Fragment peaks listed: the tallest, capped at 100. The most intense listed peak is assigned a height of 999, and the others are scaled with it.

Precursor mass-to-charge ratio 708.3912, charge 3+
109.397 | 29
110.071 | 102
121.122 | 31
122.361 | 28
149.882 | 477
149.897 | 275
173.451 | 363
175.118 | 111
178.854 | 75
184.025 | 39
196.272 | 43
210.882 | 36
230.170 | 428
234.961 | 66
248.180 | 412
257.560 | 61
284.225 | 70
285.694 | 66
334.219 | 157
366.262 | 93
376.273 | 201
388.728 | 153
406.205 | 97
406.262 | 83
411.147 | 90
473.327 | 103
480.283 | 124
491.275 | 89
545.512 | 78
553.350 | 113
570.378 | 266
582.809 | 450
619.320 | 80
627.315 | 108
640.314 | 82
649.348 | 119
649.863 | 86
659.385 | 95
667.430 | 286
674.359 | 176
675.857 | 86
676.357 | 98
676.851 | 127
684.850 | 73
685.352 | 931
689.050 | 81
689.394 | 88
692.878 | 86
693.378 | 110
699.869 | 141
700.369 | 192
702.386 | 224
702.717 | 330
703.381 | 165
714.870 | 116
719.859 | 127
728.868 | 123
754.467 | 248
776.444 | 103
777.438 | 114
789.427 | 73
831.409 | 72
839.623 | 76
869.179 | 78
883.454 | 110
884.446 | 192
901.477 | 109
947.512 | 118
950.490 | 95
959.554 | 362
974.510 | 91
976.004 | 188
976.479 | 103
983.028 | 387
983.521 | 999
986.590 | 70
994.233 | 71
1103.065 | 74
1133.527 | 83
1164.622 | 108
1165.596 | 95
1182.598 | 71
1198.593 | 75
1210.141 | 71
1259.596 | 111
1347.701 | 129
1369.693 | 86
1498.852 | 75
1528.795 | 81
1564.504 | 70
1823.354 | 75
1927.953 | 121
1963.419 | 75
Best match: (+229.16)-K(+229.16)QEDSVSDSPPPK(+229.16) with a sodium ion in place of a proton (+21.982 Da); the site is not settled (confidence 0.90)
Peak annotations: y1 at 376.273; y2 at 473.327; y3 at 570.378; y3²⁺ at 285.694; y4 at 667.430; y4²⁺ at 334.219; y5 at 754.467; y9 at 1164.622; y9²⁺ at 582.809; y10²⁺ at 640.314; b4 at 959.554; b4²⁺ at 480.283; b8 at 1369.693; b8²⁺ at 685.352; b9²⁺ at 728.868; y3-NH3 at 553.350; b8-H2O²⁺ at 676.357; b8-NH3²⁺ at 676.851; b9-H2O²⁺ at 719.859; p-H2O³⁺ at 702.386; p-NH3³⁺ at 702.717; internal-SVSD(+21.98) at 411.147; tag ion at 230.170

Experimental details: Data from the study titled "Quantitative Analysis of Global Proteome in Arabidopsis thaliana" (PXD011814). organism=Arabidopsis thaliana. Experimental condition: material: seedling. Digestion protease: trypsin. MS instrument: Q Exactive | fragmentation: HCD.